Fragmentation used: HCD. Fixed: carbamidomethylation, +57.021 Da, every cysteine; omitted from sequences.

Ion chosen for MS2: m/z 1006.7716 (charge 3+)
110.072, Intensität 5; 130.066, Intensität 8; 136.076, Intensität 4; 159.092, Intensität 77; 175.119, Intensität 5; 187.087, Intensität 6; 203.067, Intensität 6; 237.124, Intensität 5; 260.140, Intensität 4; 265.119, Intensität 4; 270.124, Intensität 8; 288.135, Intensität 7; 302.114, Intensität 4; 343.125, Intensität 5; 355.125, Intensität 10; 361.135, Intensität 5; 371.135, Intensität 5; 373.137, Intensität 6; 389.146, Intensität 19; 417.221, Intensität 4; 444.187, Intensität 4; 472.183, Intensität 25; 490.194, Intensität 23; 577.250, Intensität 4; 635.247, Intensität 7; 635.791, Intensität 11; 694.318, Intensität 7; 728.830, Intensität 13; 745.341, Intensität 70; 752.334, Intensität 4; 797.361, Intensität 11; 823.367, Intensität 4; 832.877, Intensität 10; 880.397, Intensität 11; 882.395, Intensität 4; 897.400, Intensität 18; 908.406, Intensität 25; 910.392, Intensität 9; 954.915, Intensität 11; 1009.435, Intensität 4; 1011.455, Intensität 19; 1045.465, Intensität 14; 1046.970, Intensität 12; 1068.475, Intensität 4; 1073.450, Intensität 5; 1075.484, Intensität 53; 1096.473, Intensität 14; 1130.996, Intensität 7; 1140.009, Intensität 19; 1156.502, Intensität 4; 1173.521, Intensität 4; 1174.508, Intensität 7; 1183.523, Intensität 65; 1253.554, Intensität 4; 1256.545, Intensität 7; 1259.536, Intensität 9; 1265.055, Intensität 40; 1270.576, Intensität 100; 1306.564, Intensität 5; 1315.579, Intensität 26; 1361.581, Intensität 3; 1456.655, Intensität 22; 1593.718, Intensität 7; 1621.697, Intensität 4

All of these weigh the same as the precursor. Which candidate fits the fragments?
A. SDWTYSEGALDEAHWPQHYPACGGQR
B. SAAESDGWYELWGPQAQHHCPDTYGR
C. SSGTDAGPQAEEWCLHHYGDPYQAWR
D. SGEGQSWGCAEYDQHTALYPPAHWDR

Candidate A. Per candidate, the matched b and y ions number 26 for A, 1 for B, 3 for C and 1 for D.

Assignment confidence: secure, 99%
Interpreted peaks:
110.072 → H immonium
136.076 → Y immonium
159.092 → W immonium
175.119 → y1
203.067 → b2
237.124 → int. TY-CO
260.140 → int. WT-CO
265.119 → int. TY
270.124 → int. WT-H2O
288.135 → int. WT
302.114 → int. DW
371.135 → b3-H2O
389.146 → b3
417.221 → y4
472.183 → b4-H2O
490.194 → b4
577.250 → y5
635.247 → b5-H2O
635.791 → y11(2+)
728.830 → y12(2+)
745.341 → y7
797.361 → y13(2+)
832.877 → y14(2+)
897.400 → y15(2+)
908.406 → y8
954.915 → y16(2+)
1011.455 → y17(2+)
1045.465 → y9
1046.970 → y18(2+)
1075.484 → y19(2+)
1130.996 → y20-H2O(2+)
1140.009 → y20(2+)
1156.502 → y10-NH3
1173.521 → y10
1174.508 → y21-H2O(2+)
1183.523 → y21(2+)
1253.554 → y11-NH3
1256.545 → y22-NH3(2+)
1265.055 → y22(2+)
1270.576 → y11
1306.564 → y23-H2O(2+)
1315.579 → y23(2+)
1456.655 → y12
1593.718 → y13